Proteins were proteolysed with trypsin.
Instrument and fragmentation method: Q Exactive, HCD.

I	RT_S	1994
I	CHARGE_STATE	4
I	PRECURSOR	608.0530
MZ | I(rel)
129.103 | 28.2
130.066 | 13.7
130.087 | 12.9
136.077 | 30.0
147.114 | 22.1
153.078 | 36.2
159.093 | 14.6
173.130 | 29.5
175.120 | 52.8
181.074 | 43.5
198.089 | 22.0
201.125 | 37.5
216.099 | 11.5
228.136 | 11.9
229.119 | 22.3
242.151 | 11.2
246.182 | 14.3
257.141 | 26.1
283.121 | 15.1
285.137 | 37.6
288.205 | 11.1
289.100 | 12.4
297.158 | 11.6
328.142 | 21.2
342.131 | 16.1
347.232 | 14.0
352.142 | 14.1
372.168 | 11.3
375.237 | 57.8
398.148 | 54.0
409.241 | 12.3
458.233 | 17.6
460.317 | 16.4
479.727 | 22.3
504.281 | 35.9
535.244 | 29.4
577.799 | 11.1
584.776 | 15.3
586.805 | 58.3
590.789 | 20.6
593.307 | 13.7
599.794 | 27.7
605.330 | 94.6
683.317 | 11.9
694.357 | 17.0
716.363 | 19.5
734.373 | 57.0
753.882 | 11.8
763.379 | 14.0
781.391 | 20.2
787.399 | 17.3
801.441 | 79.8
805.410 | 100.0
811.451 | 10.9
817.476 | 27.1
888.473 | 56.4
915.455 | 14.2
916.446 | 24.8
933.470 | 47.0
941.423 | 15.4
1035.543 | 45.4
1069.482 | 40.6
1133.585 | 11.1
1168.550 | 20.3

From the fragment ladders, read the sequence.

Given a precursor m/z of 608.0530 and a charge of 4+, the neutral mass equals 2428.183 Da.

y ladder as read from the C-terminus, with water plus a proton (19.018) as the base:
y1 175.120: +156.102 = R
y2 288.205: +113.085 = L/I
y3 375.237: +87.032 = S
y4 504.281: +129.044 = E
y5 605.330: +101.049 = T
y6 734.373: +129.043 = E
y7 805.410: +71.037 = A
y8 933.470: +128.060 = Q
y10 1133.585: +200.115 = possibly L/I + S, or T + V
From: last y ion; to: whole peptide (MH+); difference: 1295.61 = residues not identified by this step

Starting from a proton (1.007), the b series reads from the N-terminus:
b2 229.119: +228.112 = possibly D + L/I, or E + V, or M + P
b? 593.307: +364.188 = residues not identified by this step
b? 694.357: +101.050 = T
b? 781.391: +87.034 = S
b? 941.423: +160.032 = C(+57.02)
b? 1069.482: +128.059 = Q
b? 1168.550: +99.068 = V

Across the two ladders, b 1168.550 to the complement of y 1133.585: 128.06 = Q

That gives (228.112 Da)(364.188 Da)TSC[Carbamidomethyl]QVQ(200.115 Da)QAETESLR; these steps do not settle the rest. Any L could be I.

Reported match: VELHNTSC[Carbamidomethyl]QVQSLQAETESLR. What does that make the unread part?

VE accounts for the 228.112 gap (calc. 228.111).
LHN accounts for the 364.188 gap (calc. 364.186).
SL accounts for the 200.115 gap (calc. 200.116).
Its calculated mass is 2428.165 Da, and the precursor gives 2428.183.

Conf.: 99%
Marked peaks: 175.120 y1 | 198.089 int. NT-H2O | 201.125 a2 | 216.099 int. NT | 228.136 int. QV | 229.119 b2 | 242.151 int. LQ | 288.205 y2 | 289.100 int. C[Carbamidomethyl]Q | 297.158 b5(2+) | 375.237 y3 | 458.233 y8-H2O(2+) | 504.281 y4 | 535.244 b9(2+) | 584.776 b10(2+) | 593.307 b5 | 605.330 y5 | 683.317 b12-H2O(2+) | 694.357 b6 | 716.363 y6-H2O | 734.373 y6 | 763.379 b7-H2O | 781.391 b7 | 787.399 y7-H2O | 805.410 y7 | 915.455 y8-H2O | 916.446 y8-NH3 | 933.470 y8 | 941.423 b8 | 1069.482 b9 | 1133.585 y10 | 1168.550 b10